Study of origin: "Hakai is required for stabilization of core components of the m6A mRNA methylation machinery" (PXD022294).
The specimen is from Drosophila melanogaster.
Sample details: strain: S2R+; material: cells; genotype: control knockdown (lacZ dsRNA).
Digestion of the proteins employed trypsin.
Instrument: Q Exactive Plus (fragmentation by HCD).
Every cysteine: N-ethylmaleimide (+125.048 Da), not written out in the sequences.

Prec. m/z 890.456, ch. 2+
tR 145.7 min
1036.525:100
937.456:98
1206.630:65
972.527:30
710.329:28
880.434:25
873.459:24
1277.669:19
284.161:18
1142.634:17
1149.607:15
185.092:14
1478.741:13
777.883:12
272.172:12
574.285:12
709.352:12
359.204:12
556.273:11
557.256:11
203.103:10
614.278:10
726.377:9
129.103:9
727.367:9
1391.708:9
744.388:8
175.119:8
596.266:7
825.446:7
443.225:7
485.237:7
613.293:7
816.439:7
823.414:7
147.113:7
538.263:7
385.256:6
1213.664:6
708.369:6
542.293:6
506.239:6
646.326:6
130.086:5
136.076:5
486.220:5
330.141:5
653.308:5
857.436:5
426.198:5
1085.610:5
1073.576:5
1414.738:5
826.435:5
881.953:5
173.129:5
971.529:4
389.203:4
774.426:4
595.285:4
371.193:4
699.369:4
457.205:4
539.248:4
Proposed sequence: TTVSNAGIVGGLGFM[Oxidation]SPR
Reliability: 99%
Modifications: oxidation on M15
Formula: C76H126N22O25S
Theoretical neutral mass: 1778.8985 Da
Share of listed intensity explained: 83%
Cleavages seen: 16 of 17
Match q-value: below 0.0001
Protein: Transcription elongation factor SPT5 (Spt5, Q9V460)
Neutral mass: 1778.897 Da
Ions assigned:
1036.525:100 y10
937.456:98 y9
1206.630:65 y12
972.527:30 y10-64
710.329:28 y6
880.434:25 y8
873.459:24 y9-64
1277.669:19 y13
284.161:18 b3-18
1142.634:17 y12-64
1149.607:15 y11
185.092:14 b2-18
1478.741:13 y15
777.883:12 ?
272.172:12 y2
574.285:12 b6
709.352:12 ?
359.204:12 y3
556.273:11 b6-18
557.256:11 b6-17
203.103:10 b2
614.278:10 b7-17
726.377:9 b8-18
129.103:9 ?
727.367:9 b8-17
1391.708:9 y14
744.388:8 b8
175.119:8 y1
596.266:7 ?
825.446:7 b9-18
443.225:7 ?
485.237:7 b5-18
613.293:7 b7-18
816.439:7 y8-64
823.414:7 y7
147.113:7 ?
538.263:7 ?
385.256:6 ?
1213.664:6 y13-64
708.369:6 ?
542.293:6 ?
506.239:6 y4
646.326:6 y6-64
130.086:5 ?
136.076:5 ?
486.220:5 b5-17
330.141:5 int. SNAG
653.308:5 y5
857.436:5 ?
426.198:5 ?
1085.610:5 y11-64
1073.576:5 ?
1414.738:5 y15-64
826.435:5 b9-17
881.953:5 ?
173.129:5 ?
971.529:4 ?
389.203:4 b4
774.426:4 ?
595.285:4 ?
371.193:4 b4-18
699.369:4 ?
457.205:4 ?
539.248:4 ?